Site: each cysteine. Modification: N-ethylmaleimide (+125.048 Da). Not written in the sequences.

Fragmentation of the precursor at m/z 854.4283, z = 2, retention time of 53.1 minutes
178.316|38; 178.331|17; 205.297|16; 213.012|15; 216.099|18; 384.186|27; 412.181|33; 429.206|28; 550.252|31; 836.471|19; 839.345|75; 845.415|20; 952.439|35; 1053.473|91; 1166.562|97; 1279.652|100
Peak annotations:
550.252: y6
839.345: y9 +SSD
952.439: y10 +I
1053.473: y11 +T
1166.562: y12 +L
1279.652: y13 +I
216.099: b2 +QS
429.206: b4 +NV
412.181: b4-17
845.415: p-18(2+)
Candidate sequences:
#1 QSNVILTISSDSGGSSR	highly likely
Elemental formula: C68H118N22O29
Calculated mass: 1706.8435 Da
Intensity explained: 80%
Cleavages seen: 7 of 16
Protein match: Proteophosphoglycan ppg4 (FGENESH: predicted gene_14.54, A0A0K3CNS1)
Position in protein: 756-772
Taxon: Rhodotorula toruloides

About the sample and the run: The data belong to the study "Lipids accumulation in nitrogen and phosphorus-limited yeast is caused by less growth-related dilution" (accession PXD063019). Species listed for the study: Yarrowia lipolytica and Rhodotorula toruloides. Recorded for this sample: strain: IFO0880; material: cells; method: label-free data-dependent acquisition, Orbitrap Fusion Lumos. Enzyme: trypsin. MS2 fragmentation method: HCD.